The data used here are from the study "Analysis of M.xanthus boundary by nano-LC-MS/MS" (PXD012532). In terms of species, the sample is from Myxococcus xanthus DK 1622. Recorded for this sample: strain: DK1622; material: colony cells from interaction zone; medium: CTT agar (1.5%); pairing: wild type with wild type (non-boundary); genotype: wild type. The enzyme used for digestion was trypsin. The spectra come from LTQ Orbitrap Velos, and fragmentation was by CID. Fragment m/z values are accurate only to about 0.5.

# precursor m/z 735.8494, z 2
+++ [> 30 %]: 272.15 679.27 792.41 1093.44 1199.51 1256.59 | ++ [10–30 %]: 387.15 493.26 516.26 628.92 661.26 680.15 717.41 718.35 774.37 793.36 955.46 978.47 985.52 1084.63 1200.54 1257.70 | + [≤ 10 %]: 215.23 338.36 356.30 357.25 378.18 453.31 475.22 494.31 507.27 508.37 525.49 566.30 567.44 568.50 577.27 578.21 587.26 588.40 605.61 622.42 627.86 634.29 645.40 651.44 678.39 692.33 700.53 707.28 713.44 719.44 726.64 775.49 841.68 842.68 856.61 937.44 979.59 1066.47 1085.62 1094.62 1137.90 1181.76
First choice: TLYDWLYEDPR [near certain]
PTMs: none
Calculated mass: 1469.6827 Da
Matched intensity: 75%
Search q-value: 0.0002
Source protein: Aminotransferase, class V (MXAN_5155, Q1D215)
Position in protein: 419-429
Observed mass: 1469.684 Da
Order taken from the database: T1-L2, P10-R11
Labelled peaks: b2 (215.23) | y2 (272.15) | b3 (378.18) | y3 (387.15) | b4-H2O (475.22) | b4 (493.26) | b4 iso1 (494.31) | y4 (516.26) | y9²⁺ (628.92) | b5-H2O or y5-H2O (661.26) | y5 (679.27) | y5 iso1 (680.15) | b6-H2O or y6-H2O (774.37) | y6 (792.41) | y6 iso1 (793.36) | b7-H2O (937.44) | b7 (955.46) | y7 (978.47) | y7 iso1 (979.59) | b8-H2O (1066.47) | b8 (1084.63) | b8 iso1 (1085.62) | y8 (1093.44) | y8 iso1 (1094.62) | b9 (1199.51) | b9 iso1 (1200.54) | y9 (1256.59) | y9 iso1 (1257.70)